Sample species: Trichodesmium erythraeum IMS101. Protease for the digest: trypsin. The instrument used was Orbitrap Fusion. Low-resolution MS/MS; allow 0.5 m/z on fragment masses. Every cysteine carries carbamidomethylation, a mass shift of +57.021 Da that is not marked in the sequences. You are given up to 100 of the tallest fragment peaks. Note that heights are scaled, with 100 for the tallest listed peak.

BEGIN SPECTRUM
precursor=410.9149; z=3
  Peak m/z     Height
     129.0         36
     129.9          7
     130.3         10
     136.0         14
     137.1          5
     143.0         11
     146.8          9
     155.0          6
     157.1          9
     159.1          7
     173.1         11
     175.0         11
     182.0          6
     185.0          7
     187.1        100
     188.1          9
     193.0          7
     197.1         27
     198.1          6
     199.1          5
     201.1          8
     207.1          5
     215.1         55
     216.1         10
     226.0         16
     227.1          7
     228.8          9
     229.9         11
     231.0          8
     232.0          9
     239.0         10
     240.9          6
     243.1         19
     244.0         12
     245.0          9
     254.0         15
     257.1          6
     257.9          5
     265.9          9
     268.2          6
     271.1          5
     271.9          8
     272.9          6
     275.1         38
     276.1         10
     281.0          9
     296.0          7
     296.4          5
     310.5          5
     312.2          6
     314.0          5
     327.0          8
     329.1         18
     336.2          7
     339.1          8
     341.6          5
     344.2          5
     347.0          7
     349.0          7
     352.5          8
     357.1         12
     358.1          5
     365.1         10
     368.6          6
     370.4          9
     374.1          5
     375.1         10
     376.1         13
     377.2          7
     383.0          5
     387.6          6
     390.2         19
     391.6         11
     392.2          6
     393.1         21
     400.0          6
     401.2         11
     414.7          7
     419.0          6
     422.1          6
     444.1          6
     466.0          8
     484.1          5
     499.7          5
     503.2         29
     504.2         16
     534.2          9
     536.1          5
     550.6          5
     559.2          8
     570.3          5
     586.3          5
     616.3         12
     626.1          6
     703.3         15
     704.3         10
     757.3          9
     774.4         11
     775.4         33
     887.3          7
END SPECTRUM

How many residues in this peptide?
Peptide length = 11 residues.

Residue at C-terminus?
Lysine, symbol K.

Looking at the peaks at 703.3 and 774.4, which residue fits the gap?
The gap equals 71.1 and corresponds to alanine (A), which has a residue mass of 71.0.

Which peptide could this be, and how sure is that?
TIEIASILDKK
Est. probability: 99%

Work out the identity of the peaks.
  275.1 y2 +KK
  390.2 y3 +D
  503.2 y4 +L
  616.3 y5 +I
  703.3 y6 +S
  774.4 y7 +A
  387.6 y7 2+
  215.1 b2 +TI
  344.2 b3 +E
  365.1 b7 2+
  129.0 y1-H2O
  257.1 y2-H2O
  757.3 y7-NH3
  197.1 b2-H2O
  187.1 a2

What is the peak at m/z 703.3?
The annotation at m/z 703.3 is y6, which stands for the last 6 residues (SILDKK), charge 1+.